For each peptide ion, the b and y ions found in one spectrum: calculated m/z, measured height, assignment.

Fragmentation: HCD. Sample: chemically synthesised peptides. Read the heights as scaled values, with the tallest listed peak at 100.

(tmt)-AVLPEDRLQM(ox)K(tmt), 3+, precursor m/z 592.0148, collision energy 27
1) (301.207, 10) "b1"
2) (326.189, 3) "y3(2+)"
3) (376.276, 9) "y1"
4) (382.731, 2) "y4(2+)"
5) (400.276, 9) "b2"
6) (460.781, 20) "y5(2+)"
7) (505.795, 9) "b7(2+)"
8) (513.360, 18) "b3"
9) (518.295, 100) "y6(2+)"
10) (523.311, 4) "y2"
11) (562.337, 7) "b8(2+)"
12) (626.367, 2) "b9(2+)"
13) (631.342, 12) "y8(2+)"
14) (651.370, 4) "y3"
15) (687.884, 8) "y9(2+)"
16) (699.884, 2) "b10(2+)"
17) (737.418, 8) "y10(2+)"
18) (739.455, 32) "b5"
19) (764.454, 2) "y4"
20) (854.482, 8) "b6"

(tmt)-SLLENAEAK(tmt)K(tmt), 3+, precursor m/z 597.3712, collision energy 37
1) (317.202, 88) "b1"
2) (367.270, 12) "y2(2+)"
3) (376.276, 89) "y1"
4) (402.789, 89) "y3(2+)"
5) (430.286, 100) "b2"
6) (467.310, 23) "y4(2+)"
7) (502.829, 29) "y5(2+)"
8) (543.370, 73) "b3"
9) (559.850, 74) "y6(2+)"
10) (624.372, 41) "y7(2+)"
11) (672.413, 88) "b4"
12) (680.914, 63) "y8(2+)"
13) (707.919, 21) "b9(2+)"
14) (733.534, 20) "y2"
15) (737.456, 39) "y9(2+)"
16) (786.456, 52) "b5"
17) (804.571, 37) "y3"
18) (857.493, 28) "b6"
19) (933.613, 22) "y4"
20) (986.536, 47) "b7"
21) (1004.650, 16) "y5"
22) (1057.573, 18) "b8"
23) (1118.693, 18) "y6"
24) (1247.736, 13) "y7"
25) (1360.820, 5) "y8"

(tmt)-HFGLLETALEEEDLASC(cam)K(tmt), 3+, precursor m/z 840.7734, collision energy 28
1) (312.173, 2) "y3(2+)"
2) (342.705, 4) "b4(2+)"
3) (367.229, 3) "b1"
4) (376.276, 21) "y1"
5) (399.247, 4) "b5(2+)"
6) (463.768, 14) "b6(2+)"
7) (514.298, 27) "b2"
8) (536.306, 26) "y2"
9) (549.811, 31) "b8(2+)"
10) (606.353, 16) "b9(2+)"
11) (623.338, 68) "y3"
12) (670.874, 26) "b10(2+)"
13) (684.403, 8) "b4"
14) (694.376, 54) "y4"
15) (735.396, 19) "b11(2+)"
16) (797.487, 7) "b5"
17) (799.917, 17) "b12(2+)"
18) (807.460, 11) "y5"
19) (857.430, 100) "b13(2+)"
20) (913.972, 21) "b14(2+)"
21) (922.487, 15) "y6"
22) (926.530, 10) "b6"
23) (949.491, 7) "b15(2+)"
24) (1027.577, 5) "b7"
25) (1051.529, 9) "y7"
26) (1098.615, 14) "b8"
27) (1180.572, 7) "y8"
28) (1211.699, 10) "b9"
29) (1309.614, 8) "y9"
30) (1340.741, 5) "b10"
31) (1422.698, 4) "y10"

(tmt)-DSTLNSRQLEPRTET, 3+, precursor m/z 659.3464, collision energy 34
1) (120.066, 6) "y1"
2) (249.108, 2) "y2"
3) (302.158, 1) "y5(2+)"
4) (345.197, 16) "b1"
5) (350.156, 2) "y3"
6) (432.229, 6) "b2"
7) (502.272, 33) "b7(2+)"
8) (533.277, 24) "b3"
9) (565.302, 2) "y9(2+)"
10) (566.301, 10) "b8(2+)"
11) (603.310, 98) "y5"
12) (622.843, 15) "b9(2+)"
13) (646.361, 23) "b4"
14) (687.365, 100) "b10(2+)"
15) (722.381, 2) "y12(2+)"
16) (732.352, 7) "y6"
17) (735.891, 4) "b11(2+)"
18) (760.404, 11) "b5"
19) (772.905, 1) "y13(2+)"
20) (816.421, 9) "y14(2+)"
21) (845.436, 7) "y7"
22) (847.436, 11) "b6"
23) (864.466, 2) "b13(2+)"
24) (973.495, 7) "y8"
25) (1216.628, 3) "y10"

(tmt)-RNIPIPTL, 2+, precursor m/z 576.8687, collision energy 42
1) (132.102, 7) "y1"
2) (233.150, 36) "y2"
3) (330.202, 40) "y3"
4) (355.729, 100) "b4(2+)"
5) (386.271, 12) "b1"
6) (412.271, 30) "b5(2+)"
7) (443.286, 1) "y4"
8) (460.798, 14) "b6(2+)"
9) (500.314, 15) "b2"
10) (511.321, 5) "b7(2+)"
11) (540.339, 1) "y5"
12) (613.398, 18) "b3"
13) (710.451, 14) "b4"
14) (823.535, 23) "b5"